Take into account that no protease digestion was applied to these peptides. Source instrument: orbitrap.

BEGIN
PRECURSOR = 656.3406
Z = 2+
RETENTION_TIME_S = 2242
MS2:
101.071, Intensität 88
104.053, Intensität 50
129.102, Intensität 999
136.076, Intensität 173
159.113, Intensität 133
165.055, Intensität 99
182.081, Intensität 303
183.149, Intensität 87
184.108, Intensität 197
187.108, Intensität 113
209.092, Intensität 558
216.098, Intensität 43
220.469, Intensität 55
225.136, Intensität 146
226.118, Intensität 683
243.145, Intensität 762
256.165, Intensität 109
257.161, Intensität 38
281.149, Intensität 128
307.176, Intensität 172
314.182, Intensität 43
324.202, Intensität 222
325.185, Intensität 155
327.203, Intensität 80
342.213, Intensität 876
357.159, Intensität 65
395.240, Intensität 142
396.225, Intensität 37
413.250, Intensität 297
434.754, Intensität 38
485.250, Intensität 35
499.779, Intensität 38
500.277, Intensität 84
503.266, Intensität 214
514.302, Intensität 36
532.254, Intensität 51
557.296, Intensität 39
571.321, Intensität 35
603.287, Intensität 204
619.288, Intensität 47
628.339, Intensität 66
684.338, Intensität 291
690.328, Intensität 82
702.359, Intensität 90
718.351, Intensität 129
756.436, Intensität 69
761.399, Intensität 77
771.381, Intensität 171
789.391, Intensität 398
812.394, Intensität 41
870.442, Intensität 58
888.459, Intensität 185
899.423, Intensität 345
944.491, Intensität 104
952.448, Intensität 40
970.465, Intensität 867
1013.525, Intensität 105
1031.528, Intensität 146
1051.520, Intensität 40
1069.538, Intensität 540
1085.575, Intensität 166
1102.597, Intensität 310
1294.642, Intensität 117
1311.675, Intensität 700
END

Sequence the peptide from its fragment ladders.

The 2+ precursor ion, m/z 656.3406, has neutral mass 1310.667 Da.

y ladder as read from the C-terminus, with water plus a proton (19.018) as the base:
y1 182.081: +163.063 = Y
y2 281.149: +99.068 = V
y? 684.338: +403.189 = a gap (residues unknown)
y? 812.394: +128.056 = Q
y? 899.423: +87.029 = S
y? 970.465: +71.042 = A
y? 1069.538: +99.073 = V
Taking the last y ion from MH+ leaves 242.14 = a gap that fits E + L/I, or K + N (order open)

b-ion series, N-terminus onward, starting at 1.007 (a proton):
b2 243.145: +242.138 = a gap that fits E + L/I, or K + N (order open)
b3 342.213: +99.068 = V
b4 413.250: +71.037 = A
b5 500.277: +87.027 = S
b6 628.339: +128.062 = Q
b7 756.436: +128.097 = K
b9 944.491: +188.055 = a gap that fits G + M (order open)
b10 1031.528: +87.037 = S
Spacing between the final b ion and MH+ minus water: 262.14 = a gap that fits V + Y (order open)

Result: <242.138>VASQK<188.055>SVY, incomplete where a mass is shown.

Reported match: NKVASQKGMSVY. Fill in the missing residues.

242.138: NK, 242.138 by calculation
188.055: GM, 188.062 by calculation
Its calculated mass is 1310.665 Da, and the precursor gives 1310.667.

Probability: 0.99
Peak labels: 182.081 = y1; 281.149 = y2; 684.338 = y6; 812.394 = y7; 899.423 = y8; 970.465 = y9; 1069.538 = y10; 243.145 = b2; 342.213 = b3; 413.250 = b4; 500.277 = b5; 628.339 = b6; 756.436 = b7; 944.491 = b9; 1031.528 = b10; 952.448 = y9-H2O; 1051.520 = y10-H2O; 225.136 = b2-H2O; 226.118 = b2-NH3; 324.202 = b3-H2O; 325.185 = b3-NH3; 395.240 = b4-H2O; 396.225 = b4-NH3; 1013.525 = b10-H2O; 1311.675 = precursor; 159.113 = int(SV-CO); 187.108 = int(SV); 216.098 = int(SQ); 257.161 = int(QK); 314.182 = int(QKG); 101.071 = Imm-Q; 104.053 = Imm-M; 136.076 = Imm-Y